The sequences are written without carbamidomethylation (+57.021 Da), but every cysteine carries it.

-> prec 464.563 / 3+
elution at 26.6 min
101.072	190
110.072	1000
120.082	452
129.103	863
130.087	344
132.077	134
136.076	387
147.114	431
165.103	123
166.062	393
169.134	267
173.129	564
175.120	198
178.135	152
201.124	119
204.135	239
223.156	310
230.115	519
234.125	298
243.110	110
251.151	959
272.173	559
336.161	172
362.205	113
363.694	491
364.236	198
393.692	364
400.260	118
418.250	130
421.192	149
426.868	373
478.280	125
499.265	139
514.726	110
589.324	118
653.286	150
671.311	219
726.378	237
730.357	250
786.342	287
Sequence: LHLNQN(+0.98)GDHNTK (confidence 99%)
Modifications: deamidation on N6 | Monoisotopic mass: 1390.6589 Da | Matched intensity: 47% | Backbone bonds with an ion: 9 of 11 | Protein match: COMM domain-containing protein 2 (COMMD2, Q86X83) | Species: Homo sapiens | Residues whose order the peaks leave open: G7-D8, N10-T11
Matched peaks: 101.072 Imm-Q | 110.072 Imm-H | 129.103 y1-H2O | 130.087 y1-NH3 | 147.114 y1 | 223.156 a2 | 251.151 b2 | 336.161 y6^2 | 362.205 y3 | 364.236 b3 | 426.868 y11^3 | 478.280 b4 | 499.265 y4 | 514.726 y9^2 | 671.311 y6 | 786.342 y7

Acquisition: Material from Homo sapiens was analysed. Sample conditions: material: cell line; strain: TYKNU. Proteolytic enzyme: trypsin. Acquired with HCD fragmentation.